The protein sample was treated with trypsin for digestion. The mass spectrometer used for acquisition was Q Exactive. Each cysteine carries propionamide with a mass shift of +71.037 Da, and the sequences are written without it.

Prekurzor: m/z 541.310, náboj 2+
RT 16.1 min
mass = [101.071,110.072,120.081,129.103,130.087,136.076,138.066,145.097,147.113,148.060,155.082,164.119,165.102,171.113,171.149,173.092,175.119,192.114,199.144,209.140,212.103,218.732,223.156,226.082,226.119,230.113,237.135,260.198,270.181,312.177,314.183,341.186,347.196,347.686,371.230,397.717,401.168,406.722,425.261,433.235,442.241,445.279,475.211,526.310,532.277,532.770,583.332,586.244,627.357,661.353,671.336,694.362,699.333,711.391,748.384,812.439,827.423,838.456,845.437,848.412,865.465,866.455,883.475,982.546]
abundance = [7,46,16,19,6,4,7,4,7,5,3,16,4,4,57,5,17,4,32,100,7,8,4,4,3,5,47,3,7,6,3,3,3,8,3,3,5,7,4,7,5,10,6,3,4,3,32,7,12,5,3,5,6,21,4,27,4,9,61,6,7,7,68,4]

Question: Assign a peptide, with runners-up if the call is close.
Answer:
1. VVATQGTLHR, 99%

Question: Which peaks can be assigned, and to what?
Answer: imm. Q = 101.071, imm. H = 110.072, internal AT-CO = 145.097, internal AT-H2O = 155.082, internal VA = 171.113, a2 = 171.149, internal AT = 173.092, y1 = 175.119, b2 = 199.144, internal TQ-H2O = 212.103, internal TQ = 230.113, b3 = 270.181, y2 = 312.177, y6-H2O(2+) = 347.196, y6-NH3(2+) = 347.686, b4 = 371.230, y7-H2O(2+) = 397.717, y7(2+) = 406.722, y3 = 425.261, y8-H2O(2+) = 433.235, y8(2+) = 442.241, y4 = 526.310, y5 = 583.332, y6-NH3 = 694.362, y6 = 711.391, y7 = 812.439, y8-H2O = 865.465, y8-NH3 = 866.455, y8 = 883.475, y9 = 982.546

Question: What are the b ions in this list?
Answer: b2, b3 and b4.

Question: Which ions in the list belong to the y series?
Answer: y1, y2, y3, y4, y5, y6, y7, y8 and y9.